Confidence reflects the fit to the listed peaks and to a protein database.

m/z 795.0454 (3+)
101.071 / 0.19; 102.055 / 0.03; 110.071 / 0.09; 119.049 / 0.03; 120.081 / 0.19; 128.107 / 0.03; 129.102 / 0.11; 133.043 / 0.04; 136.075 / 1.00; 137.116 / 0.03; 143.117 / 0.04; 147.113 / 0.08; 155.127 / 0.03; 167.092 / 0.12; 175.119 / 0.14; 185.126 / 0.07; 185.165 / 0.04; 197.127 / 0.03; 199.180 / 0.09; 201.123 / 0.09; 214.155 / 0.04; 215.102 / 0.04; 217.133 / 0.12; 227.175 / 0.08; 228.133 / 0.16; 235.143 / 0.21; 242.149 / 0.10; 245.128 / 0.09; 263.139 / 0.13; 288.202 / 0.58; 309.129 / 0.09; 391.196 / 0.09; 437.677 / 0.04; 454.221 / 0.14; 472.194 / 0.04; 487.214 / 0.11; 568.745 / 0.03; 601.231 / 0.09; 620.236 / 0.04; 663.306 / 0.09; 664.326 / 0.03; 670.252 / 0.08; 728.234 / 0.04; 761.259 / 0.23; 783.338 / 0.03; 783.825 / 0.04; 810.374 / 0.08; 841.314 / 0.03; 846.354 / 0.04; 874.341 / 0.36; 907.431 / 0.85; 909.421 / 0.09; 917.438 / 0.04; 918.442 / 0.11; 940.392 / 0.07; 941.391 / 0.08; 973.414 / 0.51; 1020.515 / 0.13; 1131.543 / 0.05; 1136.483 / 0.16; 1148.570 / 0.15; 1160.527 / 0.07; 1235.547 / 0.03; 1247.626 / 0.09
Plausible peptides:
#1 H[Carbamidomethyl]NYEC[Carbamidomethyl]LVYVQLPFMEDLR - uncertain, 40%
#2 [Carbamidomethyl]-HNYEC[Carbamidomethyl]LVYVQLPFMEDLR - outside chance, 35%
Localization is not certain.
Precursor neutral mass: 2382.114 Da
Identified fragments (top candidate): 101.071 -> immonium Q, 102.055 -> immonium E, 110.071 -> immonium H, 120.081 -> immonium F, 133.043 -> immonium C(cam), 136.075 -> immonium Y, 167.092 -> a1+, 175.119 -> y1+, 214.155 -> int(QL-CO), 217.133 -> int(PF-CO), 228.133 -> int(VQ), 235.143 -> int(VY-CO), 242.149 -> int(QL), 245.128 -> int(PF), 263.139 -> int(VY), 288.202 -> y2+, 309.129 -> b2+, 391.196 -> int(YVQ), 437.677 -> b6++, 454.221 -> y7++, 472.194 -> b3+, 487.214 -> b7++, 568.745 -> b8++, 601.231 -> b4+, 620.236 -> int(PFMED), 663.306 -> y5+, 761.259 -> b5+, 810.374 -> y6+, 846.354 -> a6+, 874.341 -> b6+, 907.431 -> y7+, 917.438 -> b14-H2O++, 973.414 -> b7+, 1020.515 -> y8+, 1131.543 -> y9-NH3+, 1136.483 -> b8+, 1148.570 -> y9+, 1235.547 -> b9+, 1247.626 -> y10+

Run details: The specimen is from Homo sapiens. Recorded for this sample: strain: HEK293T; material: nuclear extract pull-down; extract: mononucleosome pull-down, in-gel digest; bait: H2AK119ub1 mononucleosome and unmodified H2A mononucleosome mixed. Protease used: trypsin. Precursors were fragmented using HCD; instrument: Q Exactive.